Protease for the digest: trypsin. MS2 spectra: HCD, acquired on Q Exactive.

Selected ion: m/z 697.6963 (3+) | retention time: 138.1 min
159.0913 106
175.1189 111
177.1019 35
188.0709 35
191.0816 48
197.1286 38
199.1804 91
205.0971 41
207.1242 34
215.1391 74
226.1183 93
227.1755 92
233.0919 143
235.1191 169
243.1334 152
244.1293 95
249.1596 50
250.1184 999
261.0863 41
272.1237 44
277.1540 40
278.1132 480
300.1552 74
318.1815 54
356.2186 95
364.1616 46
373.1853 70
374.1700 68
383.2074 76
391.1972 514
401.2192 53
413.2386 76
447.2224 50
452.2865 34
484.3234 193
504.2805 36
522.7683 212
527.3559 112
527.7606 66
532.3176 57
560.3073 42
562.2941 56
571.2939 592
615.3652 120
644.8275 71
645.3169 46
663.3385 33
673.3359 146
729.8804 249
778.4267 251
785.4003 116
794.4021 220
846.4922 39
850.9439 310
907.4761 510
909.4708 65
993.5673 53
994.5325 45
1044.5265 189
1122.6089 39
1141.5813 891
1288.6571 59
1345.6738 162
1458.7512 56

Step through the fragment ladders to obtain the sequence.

The precursor's neutral mass is 2090.067 Da, given m/z 697.6963 and charge 3+.

For the y series, read from the C-terminus and start from water plus a proton (19.018):
y1 175.1189: +156.1011 = R
y? 484.3234: +309.2045 = residues left unassigned
y? 615.3652: +131.0418 = M
y? 778.4267: +163.0615 = Y
y? 907.4761: +129.0494 = E
y? 1044.5265: +137.0504 = H
y? 1141.5813: +97.0548 = P
y? 1288.6571: +147.0758 = F
y? 1345.6738: +57.0167 = G
y? 1458.7512: +113.0774 = L/I
Spacing between the final y ion and MH+: 632.32 = residues left unassigned

For the b series, read from the N-terminus and start from a proton (1.007):
b2 278.1132: +277.1059 = maybe N + Y; order not shown
b3 391.1972: +113.0840 = L/I
b4 504.2805: +113.0833 = L/I

Given the precursor mass, the b ion at 504.2805 and the y ion at 1458.7512 break bonds that are 129.05 apart: E

These steps get as far as (277.1059 Da)LLELGFPHEYM(309.2045 Da)R, leaving the gaps open. Leu and Ile weigh the same, so both are written L.

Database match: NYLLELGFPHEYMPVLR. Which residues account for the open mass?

277.1059: NY, 277.106 by calculation
309.2045: PVL, 309.205 by calculation
Its calculated mass is 2090.066 Da, and the precursor gives 2090.067.

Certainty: confident
Marked peaks:
175.12  y1
484.32  y4
615.37  y5
778.43  y6
907.48  y7
1044.53  y8
522.77  y8++
1141.58  y9
571.29  y9++
1288.66  y10
644.83  y10++
1345.67  y11
673.34  y11++
1458.75  y12
729.88  y12++
794.40  y13++
850.94  y14++
278.11  b2
391.20  b3
504.28  b4
562.29  y9-H2O++
785.40  y13-H2O++
261.09  b2-NH3
373.19  b3-H2O
374.17  b3-NH3
250.12  a2
177.10  internal GF-CO
197.13  internal PV
199.18  internal LL-CO
205.10  internal GF
207.12  internal PH-CO
215.14  internal LE-CO
227.18  internal LL
235.12  internal PH
243.13  internal LE
249.16  internal YL-CO
277.15  internal YL
300.16  internal ELG
318.18  internal LGF
356.22  internal LLE
364.16  internal PHE
413.24  internal LELG
447.22  internal ELGF